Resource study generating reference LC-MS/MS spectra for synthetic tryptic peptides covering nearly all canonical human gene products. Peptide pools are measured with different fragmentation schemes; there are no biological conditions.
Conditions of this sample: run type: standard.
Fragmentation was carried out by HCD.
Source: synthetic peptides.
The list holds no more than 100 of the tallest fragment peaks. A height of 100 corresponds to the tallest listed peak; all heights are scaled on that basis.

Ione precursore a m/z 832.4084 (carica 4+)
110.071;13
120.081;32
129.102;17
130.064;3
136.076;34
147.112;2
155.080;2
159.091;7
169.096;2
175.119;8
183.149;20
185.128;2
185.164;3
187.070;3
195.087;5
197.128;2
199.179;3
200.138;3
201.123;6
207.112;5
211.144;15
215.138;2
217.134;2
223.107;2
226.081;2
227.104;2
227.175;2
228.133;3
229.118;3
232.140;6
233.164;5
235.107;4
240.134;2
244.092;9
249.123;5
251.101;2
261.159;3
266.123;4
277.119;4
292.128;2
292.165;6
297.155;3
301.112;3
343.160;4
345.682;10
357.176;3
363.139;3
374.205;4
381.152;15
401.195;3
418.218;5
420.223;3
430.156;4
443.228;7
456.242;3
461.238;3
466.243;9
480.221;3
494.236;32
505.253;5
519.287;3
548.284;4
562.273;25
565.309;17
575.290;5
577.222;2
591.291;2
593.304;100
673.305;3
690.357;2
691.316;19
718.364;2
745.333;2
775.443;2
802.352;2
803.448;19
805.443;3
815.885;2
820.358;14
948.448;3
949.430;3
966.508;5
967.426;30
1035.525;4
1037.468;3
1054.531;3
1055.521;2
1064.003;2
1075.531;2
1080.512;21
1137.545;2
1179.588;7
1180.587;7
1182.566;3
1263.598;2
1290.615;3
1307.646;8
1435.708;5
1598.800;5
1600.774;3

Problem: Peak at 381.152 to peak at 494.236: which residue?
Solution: The gap amounts to 113.084; the matching residue is leucine or isoleucine (L/I) at residue mass 113.084.

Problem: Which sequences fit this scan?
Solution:
1. HGADLVPIYSFGENEVYKQVIFEEGSWGR | confident

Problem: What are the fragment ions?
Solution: 175.119 [y1], 232.140 [y2], 418.218 [y3], 505.253 [y4], 562.273 [y5], 691.316 [y6], 820.358 [y7], 967.426 [y8], 1080.512 [y9], 1179.588 [y10], 1307.646 [y11], 718.364 [y12++], 1598.800 [y13], 1064.003 [y18++], 1137.545 [y19++], 195.087 [b2], 266.123 [b3], 381.152 [b4], 494.236 [b5], 593.304 [b6], 297.155 [b6++], 690.357 [b7], 345.682 [b7++], 803.448 [b8], 966.508 [b9], 401.195 [y3-NH3], 673.305 [y6-H2O], 802.352 [y7-H2O], 1290.615 [y11-NH3], 363.139 [b4-H2O], 575.290 [b6-H2O], 1035.525 [b10-H2O], 466.243 [a5], 565.309 [a6], 775.443 [a8], 183.149 [int PI-CO], 187.070 [int AD], 197.128 [int VP], 200.138 [int QV-CO], 201.123 [int DL-CO], 207.112 [int SF-CO], 211.144 [int PI], 223.107 [int YS-CO], 226.081 [int EN-H2O], 228.133 [int QV], 229.118 [int DL], 233.164 [int IF-CO], 235.107 [int SF], 244.092 [int EN], 249.123 [int FE-CO], 251.101 [int YS], 261.159 [int IF], 277.119 [int FE], 292.128 [int SFG], 292.165 [int YK], 301.112 [int GEN], 343.160 [int NEV], 357.176 [int GADL], 374.205 [int PIY], 420.223 [int YKQ], 430.156 [int GENE], 461.238 [int PIYS], 110.071 [imm. H], 120.081 [imm. F], 136.076 [imm. Y], 159.091 [imm. W], 1180.587 [y10 isotope]

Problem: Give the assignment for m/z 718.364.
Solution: m/z 718.364 represents y12++, namely the last 12 residues (KQVIFEEGSWGR), charge 2+.

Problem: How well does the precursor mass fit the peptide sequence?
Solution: Theoretical m/z = 832.4084, thus error = 0.0 ppm.

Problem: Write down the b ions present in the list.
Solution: b2, b3, b4, b5, b6, b7, b8 and b9.